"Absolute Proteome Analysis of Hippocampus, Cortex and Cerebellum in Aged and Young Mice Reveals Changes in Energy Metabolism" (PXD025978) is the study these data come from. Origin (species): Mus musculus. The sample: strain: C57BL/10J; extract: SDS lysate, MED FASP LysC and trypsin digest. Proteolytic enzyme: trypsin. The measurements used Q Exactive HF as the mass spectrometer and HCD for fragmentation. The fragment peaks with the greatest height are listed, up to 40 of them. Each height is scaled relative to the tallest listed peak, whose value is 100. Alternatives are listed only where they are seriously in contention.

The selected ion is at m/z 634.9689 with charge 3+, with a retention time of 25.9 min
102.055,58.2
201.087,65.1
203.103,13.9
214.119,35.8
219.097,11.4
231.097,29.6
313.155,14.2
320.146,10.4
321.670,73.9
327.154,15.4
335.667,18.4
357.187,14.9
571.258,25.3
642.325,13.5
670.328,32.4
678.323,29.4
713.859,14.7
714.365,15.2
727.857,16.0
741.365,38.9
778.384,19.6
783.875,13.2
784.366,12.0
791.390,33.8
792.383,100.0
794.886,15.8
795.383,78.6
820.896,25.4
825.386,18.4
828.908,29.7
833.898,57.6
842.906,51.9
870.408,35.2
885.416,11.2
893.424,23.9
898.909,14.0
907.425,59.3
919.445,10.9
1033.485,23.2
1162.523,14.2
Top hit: GERNNVAENQSRVETEA (confidence 99%)
Monoisotopic mass: 1901.8827 Da
Backbone bonds with an ion: 11 of 16
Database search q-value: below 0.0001
Source protein: Peptidyl-prolyl cis-trans isomerase FKBP4 (Fkbp4, P30416)
Order not fixed by the main ion series: G1-N5, S11-R12
Identified fragments: 792.38 [b14++], 201.09 [y2-H2O+], 907.43 [b16++], 102.06 [Imm-E], 833.90 [b15-H2O++], 842.91 [b15++], 741.37 [b7+], 214.12 [NV internal], 870.41 [b8+], 791.39 [y7+], 670.33 [b6+], 231.10 [ET internal], 678.32 [b12++], 571.26 [b5+], 1033.49 [y9+], 335.67 [b6++], 727.86 [b13++], 327.15 [b6-NH3++], 1162.52 [y10+], 898.91 [b16-NH3++], 203.10 [ET-CO internal], 783.88 [b14-NH3++], 219.10 [y2+], 919.45 [y8+], 320.15 [y3+]